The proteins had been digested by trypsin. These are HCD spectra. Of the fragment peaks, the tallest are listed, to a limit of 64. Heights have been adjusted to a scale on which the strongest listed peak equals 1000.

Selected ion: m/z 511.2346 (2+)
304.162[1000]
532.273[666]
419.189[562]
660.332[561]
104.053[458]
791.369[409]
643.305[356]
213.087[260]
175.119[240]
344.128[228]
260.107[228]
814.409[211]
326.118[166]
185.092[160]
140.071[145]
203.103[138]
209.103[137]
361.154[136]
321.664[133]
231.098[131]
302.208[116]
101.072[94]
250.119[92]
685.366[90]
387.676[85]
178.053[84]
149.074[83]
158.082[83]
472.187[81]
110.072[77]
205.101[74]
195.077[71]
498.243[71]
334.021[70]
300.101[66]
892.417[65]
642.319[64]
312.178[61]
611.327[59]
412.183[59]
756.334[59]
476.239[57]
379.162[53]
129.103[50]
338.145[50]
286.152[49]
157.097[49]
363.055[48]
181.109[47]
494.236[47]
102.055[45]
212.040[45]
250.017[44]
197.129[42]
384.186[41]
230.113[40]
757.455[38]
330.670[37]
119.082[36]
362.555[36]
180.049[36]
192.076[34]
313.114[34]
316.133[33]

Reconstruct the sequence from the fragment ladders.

The 2+ precursor at m/z 511.2346 corresponds to a neutral mass of 1020.455 Da.

y fragments, read from the C-terminus, starting with one water and one proton (19.018):
y1 175.119: +156.101 = R
y2 304.162: +129.043 = E
y3 419.189: +115.027 = D
y4 532.273: +113.084 = L/I
y5 660.332: +128.059 = Q
y6 791.369: +131.037 = M
y7 892.417: +101.048 = T
From the last y ion to the whole peptide (MH+): 129.04 = E

It matches ETMQIDER, which is 1020.455 Da by calculation. These steps cannot tell L from I.

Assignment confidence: high, 99%
Identified fragments:
| m/z | ion |
|---|---|
| 101.072 | Imm-Q |
| 102.055 | a1 |
| 104.053 | Imm-M |
| 175.119 | y1 |
| 203.103 | a2 |
| 213.087 | b2-H2O |
| 231.098 | b2 |
| 260.107 | int. MQ |
| 286.152 | y2-H2O |
| 304.162 | y2 |
| 321.664 | y5-H2O^2+ |
| 330.670 | y5^2+ |
| 344.128 | b3-H2O |
| 361.154 | int. TMQ |
| 387.676 | y6-NH3^2+ |
| 419.189 | y3 |
| 472.187 | b4-H2O |
| 532.273 | y4 |
| 642.319 | y5-H2O |
| 643.305 | y5-NH3 |
| 660.332 | y5 |
| 791.369 | y6 |
| 892.417 | y7 |